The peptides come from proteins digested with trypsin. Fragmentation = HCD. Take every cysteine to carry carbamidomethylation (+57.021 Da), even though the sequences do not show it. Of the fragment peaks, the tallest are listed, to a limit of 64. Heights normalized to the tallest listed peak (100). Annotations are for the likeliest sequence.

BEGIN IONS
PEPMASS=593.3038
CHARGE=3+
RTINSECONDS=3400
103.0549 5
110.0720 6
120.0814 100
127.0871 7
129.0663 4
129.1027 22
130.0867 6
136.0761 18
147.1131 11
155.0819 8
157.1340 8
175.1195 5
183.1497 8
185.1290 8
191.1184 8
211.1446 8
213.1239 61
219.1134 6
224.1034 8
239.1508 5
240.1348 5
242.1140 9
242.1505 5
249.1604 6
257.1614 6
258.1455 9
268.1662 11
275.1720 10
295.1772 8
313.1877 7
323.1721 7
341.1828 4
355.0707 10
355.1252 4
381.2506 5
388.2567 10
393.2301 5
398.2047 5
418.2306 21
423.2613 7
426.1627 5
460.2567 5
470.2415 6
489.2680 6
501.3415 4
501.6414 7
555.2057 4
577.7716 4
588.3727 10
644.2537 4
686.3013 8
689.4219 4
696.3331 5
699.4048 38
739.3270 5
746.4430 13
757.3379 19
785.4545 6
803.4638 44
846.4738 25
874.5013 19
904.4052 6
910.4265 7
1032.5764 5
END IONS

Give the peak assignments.
F immonium 120.0814; internal-GA 129.0663; y1-H2O+ 129.1027; y1-NH3+ 130.0867; y1+ 147.1131; a2+ 157.1340; b2+ 185.1290; internal-AF-CO 191.1184; internal-AF 219.1134; internal-IQ 242.1505; y2-H2O+ 257.1614; y2-NH3+ 258.1455; y2+ 275.1720; y3+ 388.2567; y8-H2O++ 393.2301; y4+ 501.3415; y5+ 588.3727; b7+ 686.3013; y6+ 689.4219; b8-H2O+ 739.3270; y7+ 746.4430; b8+ 757.3379; y8-H2O+ 785.4545; y8+ 803.4638; y9+ 874.5013; b9+ 904.4052

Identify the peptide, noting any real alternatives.
IAEEN[+0.9840]GAAFAGGTSLIQK (0.99)

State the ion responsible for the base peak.
At m/z 120.0814: F immonium, corresponding to the immonium ion of phenylalanine.

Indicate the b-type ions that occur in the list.
b2, b7, b8 and b9.